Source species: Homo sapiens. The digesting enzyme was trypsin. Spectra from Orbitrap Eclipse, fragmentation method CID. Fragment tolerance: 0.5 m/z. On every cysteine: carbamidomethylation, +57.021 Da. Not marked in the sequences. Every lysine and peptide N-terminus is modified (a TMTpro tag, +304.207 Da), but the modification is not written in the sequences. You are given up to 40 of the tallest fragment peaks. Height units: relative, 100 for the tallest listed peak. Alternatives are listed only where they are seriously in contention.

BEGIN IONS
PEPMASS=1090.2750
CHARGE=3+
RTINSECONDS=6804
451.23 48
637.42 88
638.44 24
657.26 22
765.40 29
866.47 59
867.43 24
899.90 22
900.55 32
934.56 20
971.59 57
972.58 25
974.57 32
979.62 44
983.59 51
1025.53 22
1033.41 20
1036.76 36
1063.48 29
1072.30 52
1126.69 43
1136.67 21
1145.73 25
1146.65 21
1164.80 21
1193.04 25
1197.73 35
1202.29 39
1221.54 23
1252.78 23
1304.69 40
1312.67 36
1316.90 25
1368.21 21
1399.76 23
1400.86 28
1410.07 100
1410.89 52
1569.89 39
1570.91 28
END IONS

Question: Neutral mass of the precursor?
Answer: 3267.803 Da, i.e. (m/z − 1.00728) × 3.

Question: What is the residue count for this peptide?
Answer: 25 amino acid residues.

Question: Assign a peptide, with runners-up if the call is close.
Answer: PLNSLAALDLSGIQTSDAAFLTQWK
ID confidence: 98%

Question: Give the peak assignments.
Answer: y1 451.23, y2 637.42, y2 M+1 638.44, y3 765.40, y4 866.47, y4 M+1 867.43, b15^2+ 899.90, b6 900.55, b16-18^2+ 934.56, b7 971.59, b7 M+1 972.58, y5 979.62, b18^2+ 1036.76, b19^2+ 1072.30, y6 1126.69, b20-18^2+ 1136.67, b20^2+ 1145.73, y7 1197.73, b21^2+ 1202.29, b22^2+ 1252.78, b10 1312.67, b23^2+ 1316.90, b11 1399.76, b24-18^2+ 1400.86, b24^2+ 1410.07, b13 1569.89, b13 M+1 1570.91

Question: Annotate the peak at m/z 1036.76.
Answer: m/z 1036.76 = b18^2+; the first 18 residues (PLNSLAALDLSGIQTSDA), charge 2+.

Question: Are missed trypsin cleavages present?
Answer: No site was missed.

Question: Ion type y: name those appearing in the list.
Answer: y1, y2, y3, y4, y5, y6 and y7.

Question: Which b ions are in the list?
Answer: b6, b7, b10, b11, b13, b15, b18, b19, b20, b21, b22, b23 and b24.